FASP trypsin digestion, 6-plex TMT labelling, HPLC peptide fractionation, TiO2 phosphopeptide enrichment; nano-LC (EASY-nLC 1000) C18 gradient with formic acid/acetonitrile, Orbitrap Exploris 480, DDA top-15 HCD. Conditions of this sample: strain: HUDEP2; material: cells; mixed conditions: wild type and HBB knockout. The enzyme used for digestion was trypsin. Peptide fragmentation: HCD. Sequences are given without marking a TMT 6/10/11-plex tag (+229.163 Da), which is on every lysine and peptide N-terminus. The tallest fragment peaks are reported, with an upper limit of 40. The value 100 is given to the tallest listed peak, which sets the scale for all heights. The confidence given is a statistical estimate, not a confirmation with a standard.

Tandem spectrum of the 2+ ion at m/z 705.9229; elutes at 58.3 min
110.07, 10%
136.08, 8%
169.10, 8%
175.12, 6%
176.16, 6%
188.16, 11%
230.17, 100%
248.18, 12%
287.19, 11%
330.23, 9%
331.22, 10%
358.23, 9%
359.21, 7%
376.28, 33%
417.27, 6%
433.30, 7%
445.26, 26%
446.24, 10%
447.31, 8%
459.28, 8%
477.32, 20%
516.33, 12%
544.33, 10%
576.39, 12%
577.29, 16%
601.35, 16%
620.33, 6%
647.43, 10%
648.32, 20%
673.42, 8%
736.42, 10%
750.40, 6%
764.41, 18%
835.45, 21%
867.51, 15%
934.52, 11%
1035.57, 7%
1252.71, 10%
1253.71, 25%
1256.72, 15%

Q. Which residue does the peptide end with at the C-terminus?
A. K = lysine.

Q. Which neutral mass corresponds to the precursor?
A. A neutral mass of 1409.831 Da follows from (m/z − 1.00728) × 2.

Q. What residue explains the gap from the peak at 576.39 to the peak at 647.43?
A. Between the peaks lies a gap of 71.04, matching alanine (A), for which the residue mass is 71.04.

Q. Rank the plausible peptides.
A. GASVGYAVTK
Reliability: near certain, 99%
Alternative assignments: none

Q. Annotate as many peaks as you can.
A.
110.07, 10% unknown
136.08, 8% imm Y
169.10, 8% unknown
175.12, 6% unknown
176.16, 6% unknown
188.16, 11% unknown
230.17, 100% intact tag
248.18, 12% unknown
287.19, 11% b1
330.23, 9% a2
331.22, 10% unknown
358.23, 9% b2
359.21, 7% unknown
376.28, 33% y1
417.27, 6% a3
433.30, 7% unknown
445.26, 26% b3
446.24, 10% unknown
447.31, 8% unknown
459.28, 8% unknown
477.32, 20% y2
516.33, 12% a4
544.33, 10% b4
576.39, 12% y3
577.29, 16% unknown
601.35, 16% b5
620.33, 6% unknown
647.43, 10% y4
648.32, 20% unknown
673.42, 8% unknown
736.42, 10% a6
750.40, 6% unknown
764.41, 18% b6
835.45, 21% b7
867.51, 15% y6
934.52, 11% b8
1035.57, 7% b9
1252.71, 10% unknown
1253.71, 25% unknown
1256.72, 15% unknown

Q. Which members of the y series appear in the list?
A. y1, y2, y3, y4 and y6.

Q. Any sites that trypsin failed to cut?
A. There are none.

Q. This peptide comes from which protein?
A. Regulator of chromosome condensation (RCC1, P18754), residues 353 to 362.